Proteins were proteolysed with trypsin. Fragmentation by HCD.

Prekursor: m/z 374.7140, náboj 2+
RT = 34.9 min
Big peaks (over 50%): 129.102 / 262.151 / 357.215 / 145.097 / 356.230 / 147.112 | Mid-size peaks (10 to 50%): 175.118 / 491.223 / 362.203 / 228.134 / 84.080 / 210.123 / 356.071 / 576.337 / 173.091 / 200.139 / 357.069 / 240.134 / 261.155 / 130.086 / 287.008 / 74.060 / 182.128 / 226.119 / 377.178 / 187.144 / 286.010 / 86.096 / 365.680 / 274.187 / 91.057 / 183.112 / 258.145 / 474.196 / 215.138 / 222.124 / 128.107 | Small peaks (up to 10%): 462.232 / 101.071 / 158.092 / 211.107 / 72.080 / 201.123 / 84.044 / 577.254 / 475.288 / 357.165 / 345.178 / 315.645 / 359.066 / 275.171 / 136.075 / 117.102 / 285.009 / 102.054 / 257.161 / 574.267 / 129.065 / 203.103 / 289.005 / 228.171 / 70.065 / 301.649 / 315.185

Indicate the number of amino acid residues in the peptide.
It contains 7 residues.

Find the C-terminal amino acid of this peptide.
The residue is lysine (K).

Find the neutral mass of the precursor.
Using (m/z − 1.00728) × 2, the mass is 747.413 Da.

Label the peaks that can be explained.
147.112 = y1 | 261.155 = y2 | 362.203 = y3 | 475.288 = y4 | 576.337 = y5 | 173.091 = b2 | 129.102 = y1-H2O | 130.086 = y1-NH3 | 345.178 = y3-NH3 | 315.185 = y6-H2O^2+ | 74.060 = a1 | 145.097 = a2 | 84.080 = imm. K-NH3 | 86.096 = imm. L/I

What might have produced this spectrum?
TATITNK
Posterior probability: 0.98

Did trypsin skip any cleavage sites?
None were missed.

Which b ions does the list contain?
b2.

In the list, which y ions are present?
y1, y2, y3, y4 and y5.

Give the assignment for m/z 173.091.
It is b2 at m/z 173.091: the first 2 residues (TA), charge 1+.